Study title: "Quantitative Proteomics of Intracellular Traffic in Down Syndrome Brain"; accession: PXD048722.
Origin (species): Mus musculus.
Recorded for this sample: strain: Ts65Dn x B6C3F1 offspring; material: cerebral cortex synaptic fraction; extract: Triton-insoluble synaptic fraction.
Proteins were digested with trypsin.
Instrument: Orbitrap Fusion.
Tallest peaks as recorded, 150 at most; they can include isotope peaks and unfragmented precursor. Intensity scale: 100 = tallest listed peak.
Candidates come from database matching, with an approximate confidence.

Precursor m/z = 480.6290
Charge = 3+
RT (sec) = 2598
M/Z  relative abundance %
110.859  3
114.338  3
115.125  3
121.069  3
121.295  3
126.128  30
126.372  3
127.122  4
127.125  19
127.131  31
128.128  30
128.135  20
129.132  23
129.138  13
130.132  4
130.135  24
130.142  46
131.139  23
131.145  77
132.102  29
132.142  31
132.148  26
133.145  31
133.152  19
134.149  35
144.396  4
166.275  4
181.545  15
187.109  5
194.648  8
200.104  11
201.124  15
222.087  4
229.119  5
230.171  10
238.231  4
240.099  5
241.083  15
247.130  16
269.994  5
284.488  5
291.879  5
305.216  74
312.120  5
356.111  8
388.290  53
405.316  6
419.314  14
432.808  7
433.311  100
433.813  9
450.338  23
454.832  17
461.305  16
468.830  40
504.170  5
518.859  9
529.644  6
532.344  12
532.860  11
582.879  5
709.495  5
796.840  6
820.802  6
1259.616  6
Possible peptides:
* [+304.2071]-KK[+304.2071]AQEDL - about even, 40%
* K[+304.2071]K[+304.2071]AQEDL - less likely, 5%
The site of the modification is ambiguous.
Precursor neutral mass: 1438.865 Da
Fragment matches (best match):
126.128 reporter ion
127.122 reporter ion
127.125 reporter ion
127.131 reporter ion
128.128 reporter ion
128.135 reporter ion
129.132 reporter ion
129.138 reporter ion
130.132 reporter ion
130.135 reporter ion
130.142 reporter ion
131.139 reporter ion
131.145 reporter ion
132.142 reporter ion
132.148 reporter ion
133.145 reporter ion
133.152 reporter ion
134.149 reporter ion
229.119 y2-18
247.130 y2
305.216 tag ion
405.316 a1
433.311 b1
468.830 b3(2+)
532.860 b4(2+)